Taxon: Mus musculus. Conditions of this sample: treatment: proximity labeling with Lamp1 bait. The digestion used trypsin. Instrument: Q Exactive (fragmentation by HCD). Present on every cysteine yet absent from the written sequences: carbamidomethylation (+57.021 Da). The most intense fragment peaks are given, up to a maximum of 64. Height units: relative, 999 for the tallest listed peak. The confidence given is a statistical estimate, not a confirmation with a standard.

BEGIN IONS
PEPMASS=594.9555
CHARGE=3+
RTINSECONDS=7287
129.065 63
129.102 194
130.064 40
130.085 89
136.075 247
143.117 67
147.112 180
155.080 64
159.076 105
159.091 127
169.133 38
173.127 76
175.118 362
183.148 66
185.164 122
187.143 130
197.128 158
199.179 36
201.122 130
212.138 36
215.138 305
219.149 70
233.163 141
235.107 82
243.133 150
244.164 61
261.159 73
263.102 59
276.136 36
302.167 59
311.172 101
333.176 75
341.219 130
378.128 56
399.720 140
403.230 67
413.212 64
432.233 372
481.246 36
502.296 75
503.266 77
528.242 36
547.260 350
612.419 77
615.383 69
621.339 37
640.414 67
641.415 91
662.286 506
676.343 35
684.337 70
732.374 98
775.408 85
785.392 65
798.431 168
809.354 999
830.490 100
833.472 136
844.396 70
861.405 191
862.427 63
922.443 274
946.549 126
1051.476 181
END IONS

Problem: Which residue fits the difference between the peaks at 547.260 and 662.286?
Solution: The match is aspartate (D): gap 115.026, residue mass 115.027.

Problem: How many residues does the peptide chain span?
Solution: The peptide is 14 residues long.

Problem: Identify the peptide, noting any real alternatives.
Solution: M(ox)KLNTQEIFDDWAR (confident)

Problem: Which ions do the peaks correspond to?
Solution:
y(6)+ 809.354
y(5)+ 662.286
y(3)+ 432.233
y(1)+ 175.118
y(4)+ 547.260
y(7)+ 922.443
b(7)+ 861.405
y(8)+ 1051.476
b(4)-H2O++ 243.133
internal IF-CO 233.163
imm(W) 159.091
b(6)+ 732.374
internal FD-CO 235.107
b(4)+ 503.266
internal IF 261.159
internal FD 263.102
internal FDD 378.128
b(2)+ 276.136
b(2)-CH4SO+ 212.138

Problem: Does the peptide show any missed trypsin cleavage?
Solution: 1 (after K2).

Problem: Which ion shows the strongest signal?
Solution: Identity of m/z 809.354: y(6)+ - the last 6 residues (FDDWAR), charge 1+.

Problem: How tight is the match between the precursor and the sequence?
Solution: The calculated value is m/z 594.9542, and the resulting error is +2.2 ppm.